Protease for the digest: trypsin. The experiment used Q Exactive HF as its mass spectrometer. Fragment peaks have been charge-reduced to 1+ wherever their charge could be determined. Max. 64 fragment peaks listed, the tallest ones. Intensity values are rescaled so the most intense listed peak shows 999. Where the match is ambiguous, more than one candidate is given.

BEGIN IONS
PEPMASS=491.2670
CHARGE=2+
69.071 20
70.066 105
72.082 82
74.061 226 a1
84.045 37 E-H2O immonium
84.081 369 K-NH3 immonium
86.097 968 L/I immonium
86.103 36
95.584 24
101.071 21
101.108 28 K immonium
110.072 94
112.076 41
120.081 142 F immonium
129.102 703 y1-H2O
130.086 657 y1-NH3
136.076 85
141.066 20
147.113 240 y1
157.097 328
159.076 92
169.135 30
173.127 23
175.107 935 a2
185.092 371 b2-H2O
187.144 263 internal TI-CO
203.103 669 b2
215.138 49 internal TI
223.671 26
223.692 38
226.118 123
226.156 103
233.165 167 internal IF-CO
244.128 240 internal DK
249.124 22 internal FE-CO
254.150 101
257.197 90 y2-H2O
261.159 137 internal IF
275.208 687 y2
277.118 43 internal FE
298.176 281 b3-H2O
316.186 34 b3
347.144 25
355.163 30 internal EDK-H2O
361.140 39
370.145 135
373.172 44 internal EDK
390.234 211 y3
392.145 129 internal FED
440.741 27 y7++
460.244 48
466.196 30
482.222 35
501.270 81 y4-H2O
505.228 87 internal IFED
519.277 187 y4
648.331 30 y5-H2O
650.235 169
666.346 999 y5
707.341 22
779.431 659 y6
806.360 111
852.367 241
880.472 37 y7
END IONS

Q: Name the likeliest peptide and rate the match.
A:
- TTIFEDKK (0.99)

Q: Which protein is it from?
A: Peptidase M20 dimerisation domain-containing protein (BJF96_g7025, A0A2J8DQE1), residues 295 to 302.

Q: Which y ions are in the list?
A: y1, y2, y3, y4, y5, y6 and y7.

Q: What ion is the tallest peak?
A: Peak at m/z 666.346, assigned y5: the last 5 residues (FEDKK), charge 1+.

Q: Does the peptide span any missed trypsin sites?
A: 1 missed: after K7.